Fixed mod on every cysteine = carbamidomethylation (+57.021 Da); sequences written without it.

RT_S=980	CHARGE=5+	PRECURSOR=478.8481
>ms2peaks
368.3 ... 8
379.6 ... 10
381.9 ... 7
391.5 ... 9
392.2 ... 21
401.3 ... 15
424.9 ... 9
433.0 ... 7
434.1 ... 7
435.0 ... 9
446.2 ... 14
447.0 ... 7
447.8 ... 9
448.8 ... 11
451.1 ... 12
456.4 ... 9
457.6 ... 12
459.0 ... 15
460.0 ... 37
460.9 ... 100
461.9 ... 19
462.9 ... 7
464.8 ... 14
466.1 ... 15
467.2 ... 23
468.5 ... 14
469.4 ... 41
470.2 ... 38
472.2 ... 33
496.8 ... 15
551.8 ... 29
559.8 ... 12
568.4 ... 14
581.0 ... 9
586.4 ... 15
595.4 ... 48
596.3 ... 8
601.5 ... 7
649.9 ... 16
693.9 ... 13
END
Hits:
1. AHELLHTHYVAGGVEEKDEKK	90%
Mass error: +0.6 ppm | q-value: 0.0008 | Protein match: Fe-hydrogenase (hyd1, Q9FYU1) | Location: 477-497 | Protein's organism: Chlamydomonas reinhardtii | Neutral mass: 2389.204 Da | Order not fixed by the main ion series: A1-L4, L5-V10, V14-K21
Peak labels:
y10(2+) 559.8
y11(2+) 595.4
b4 451.1
b10(2+) 601.5
b13(2+) 693.9

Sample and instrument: The sample under study is from Chlamydomonas reinhardtii. The sample: run type: fraction series; material: whole cells; fraction: 50. Digested with trypsin. Fragmentation mode: CID. Expect fragment mass errors of up to 0.5 m/z.